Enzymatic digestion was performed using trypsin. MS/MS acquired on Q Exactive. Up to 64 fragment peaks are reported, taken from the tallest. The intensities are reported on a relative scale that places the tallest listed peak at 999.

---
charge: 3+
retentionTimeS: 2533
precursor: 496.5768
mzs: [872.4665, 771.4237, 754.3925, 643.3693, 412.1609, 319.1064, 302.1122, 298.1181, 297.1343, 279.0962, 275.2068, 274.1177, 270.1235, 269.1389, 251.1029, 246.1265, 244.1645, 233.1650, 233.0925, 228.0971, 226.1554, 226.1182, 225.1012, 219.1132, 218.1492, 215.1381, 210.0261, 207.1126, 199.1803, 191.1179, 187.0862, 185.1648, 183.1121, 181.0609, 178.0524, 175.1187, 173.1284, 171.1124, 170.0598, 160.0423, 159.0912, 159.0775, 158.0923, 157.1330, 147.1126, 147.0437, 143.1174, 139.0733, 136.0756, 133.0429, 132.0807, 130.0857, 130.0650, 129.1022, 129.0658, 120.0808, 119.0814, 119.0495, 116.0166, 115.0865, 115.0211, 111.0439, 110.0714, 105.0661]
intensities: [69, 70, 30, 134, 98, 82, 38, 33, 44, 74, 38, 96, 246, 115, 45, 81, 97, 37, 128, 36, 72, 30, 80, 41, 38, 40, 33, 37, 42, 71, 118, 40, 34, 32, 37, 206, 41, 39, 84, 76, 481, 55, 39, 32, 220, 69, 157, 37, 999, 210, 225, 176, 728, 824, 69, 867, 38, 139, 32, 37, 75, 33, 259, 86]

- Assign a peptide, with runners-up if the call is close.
  1. QWDWTQGRWPK: 99%

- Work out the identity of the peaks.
  147.11  y1
244.16  y2
643.37  y5
771.42  y6
872.47  y7
129.10  y1-H2O
130.09  y1-NH3
226.16  y2-H2O
207.11  y3-NH3++
754.39  y6-NH3
297.13  b2-H2O
298.12  b2-NH3
412.16  b3-H2O
159.09  Imm-W

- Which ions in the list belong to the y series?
  y1, y2, y5, y6 and y7.

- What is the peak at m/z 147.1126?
  m/z 147.1126: y1, the last residue (K), charge 1+.

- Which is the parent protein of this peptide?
  Large ribosomal subunit protein uL22 (rpl17.L, Q7ZY53), residues 78 to 88 (shared; other genes: 2).